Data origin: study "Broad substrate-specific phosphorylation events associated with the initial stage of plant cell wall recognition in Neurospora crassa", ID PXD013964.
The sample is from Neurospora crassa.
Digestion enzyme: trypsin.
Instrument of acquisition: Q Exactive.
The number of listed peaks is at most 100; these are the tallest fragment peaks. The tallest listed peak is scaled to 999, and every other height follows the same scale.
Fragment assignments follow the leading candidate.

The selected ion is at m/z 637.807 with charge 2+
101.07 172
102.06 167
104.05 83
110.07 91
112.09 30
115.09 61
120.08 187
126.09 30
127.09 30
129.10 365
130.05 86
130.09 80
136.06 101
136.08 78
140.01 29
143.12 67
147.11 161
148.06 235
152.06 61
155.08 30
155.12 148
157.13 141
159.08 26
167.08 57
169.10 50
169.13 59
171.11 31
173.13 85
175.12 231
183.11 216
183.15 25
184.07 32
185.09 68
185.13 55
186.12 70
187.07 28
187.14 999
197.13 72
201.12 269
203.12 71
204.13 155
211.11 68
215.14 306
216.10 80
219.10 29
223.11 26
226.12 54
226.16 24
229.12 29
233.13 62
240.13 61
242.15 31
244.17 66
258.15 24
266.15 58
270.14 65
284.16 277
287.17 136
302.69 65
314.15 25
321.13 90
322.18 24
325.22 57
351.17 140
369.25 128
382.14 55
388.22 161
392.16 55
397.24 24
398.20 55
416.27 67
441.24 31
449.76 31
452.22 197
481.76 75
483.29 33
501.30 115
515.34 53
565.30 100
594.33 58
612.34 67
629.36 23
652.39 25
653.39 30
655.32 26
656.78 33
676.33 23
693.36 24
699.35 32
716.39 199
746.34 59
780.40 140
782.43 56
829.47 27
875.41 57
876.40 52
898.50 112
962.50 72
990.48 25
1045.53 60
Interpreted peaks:
ion	m/z
y1+ +K	147.11
y2+ +G	204.13
y3+ +M[Oxidation]	351.17
y4+ +T	452.22
y5+ +L	565.30
y6+ +Q	693.36
y7+ +S	780.40
b2+ +TL	215.14
b3+ +S[Phospho]	382.14
y1-H2O+	129.10
y1-NH3+	130.09
y2-H2O+	186.12
y3-CH4SO+	287.17
y4-CH4SO+	388.22
y5-CH4SO+	501.30
y6-CH4SO+	629.36
y6-NH3+	676.33
y7-CH4SO+	716.39
y8-CH4SO+	829.47
y9-H3PO4+	962.50
y9-H3PO4++	481.76
b2-H2O+	197.13
b3-H3PO4+	284.16
b4-H3PO4+	397.24
b6-H3PO4+	612.34
a2+	187.14
immonium Q	101.07
immonium M	104.05
Rank 1: TLS[Phospho]LSQLTM[Oxidation]GK [confident, 99%]
Matched intensity: 47%
Backbone bonds with an ion: 9 of 10
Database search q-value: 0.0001
Organism: Neurospora crassa
Observed mass: 1273.599 Da
Order not shown by the fragments: T1-L2